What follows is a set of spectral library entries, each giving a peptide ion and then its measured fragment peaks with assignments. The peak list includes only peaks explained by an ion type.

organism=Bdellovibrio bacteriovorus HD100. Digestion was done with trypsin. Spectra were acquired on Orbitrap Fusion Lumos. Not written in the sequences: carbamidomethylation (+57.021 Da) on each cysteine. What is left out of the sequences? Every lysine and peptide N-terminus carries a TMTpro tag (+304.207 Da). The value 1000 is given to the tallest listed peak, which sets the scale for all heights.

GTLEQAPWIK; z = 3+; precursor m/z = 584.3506
	256.1437;266 <PW-CO internal>
	284.1386;343 <PW internal>
	305.2140;65 <tag ion>
	362.2357;78 <b1+>
	367.2310;60 <y3-NH3++>
	424.2716;218 <y4++>
	445.2723;71 <b2-H2O+>
	451.3191;1000 <y1+>
	463.2824;407 <b2+>
	548.3727;99 <a3+>
	564.4030;839 <y2+>
	576.3666;693 <b3+>
	677.4129;82 <a4+>
	705.4084;581 <b4+>
	750.4822;336 <y3+>
	805.4733;72 <a5+>
	833.4671;462 <b5+>
	847.5341;377 <y4+>
	876.5112;64 <a6+>
	904.5048;353 <b6+>
Probability: 99%

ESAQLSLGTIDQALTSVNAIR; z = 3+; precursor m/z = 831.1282
	175.1185;160 <y1+>
	201.1229;59 <LS internal>
	244.0923;74 <DQ internal>
	254.1493;90 <LGT-H2O internal>
	272.1597;37 <LGT internal>
	288.2024;74 <y2+>
	315.1293;78 <DQA internal>
	357.1757;38 <IDQ internal>
	359.2391;70 <y3+>
	387.1856;44 <GTID internal>
	434.2567;112 <b1+>
	473.2816;208 <y4+>
	521.2877;142 <b2+>
	572.3499;146 <y5+>
	574.3156;67 <b3-H2O+>
	592.3253;383 <b3+>
	659.3820;406 <y6+>
	692.3864;72 <y13-H2O++>
	720.3835;1000 <b4+>
	760.4292;684 <y7+>
	805.4733;58 <a5+>
	833.4672;533 <b5+>
	873.5128;702 <y8+>
	892.5035;32 <a6+>
	902.4879;451 <b6-H2O+>
	920.4988;481 <b6+>
	927.5217;19 <y9-NH3+>
	944.5499;521 <y9+>
	1005.5927;37 <a7+>
	1015.5714;155 <b7-H2O+>
	1033.5818;188 <b7+>
	1055.5811;140 <y10-NH3+>
	1072.6080;360 <y10+>
	1090.6044;140 <b8+>
	1169.6241;35 <y11-H2O+>
	1170.6119;67 <y11-NH3+>
	1173.6404;200 <b9-H2O+>
	1187.6353;797 <y11+>
	1191.6543;118 <b9+>
	1282.7168;14 <y12-H2O+>
	1283.6998;19 <y12-NH3+>
	1286.7301;38 <b10-H2O+>
	1300.7195;178 <y12+>
	1304.7389;20 <b10+>
	1383.7551;16 <y13-H2O+>
	1401.7656;85 <y13+>
	1419.7598;54 <b11+>
	1440.7759;65 <y14-H2O+>
	1458.7888;243 <y14+>
	1571.8738;35 <y15+>
	1640.8926;21 <y16-H2O+>
	1658.8927;27 <y16+>
Probability: 99%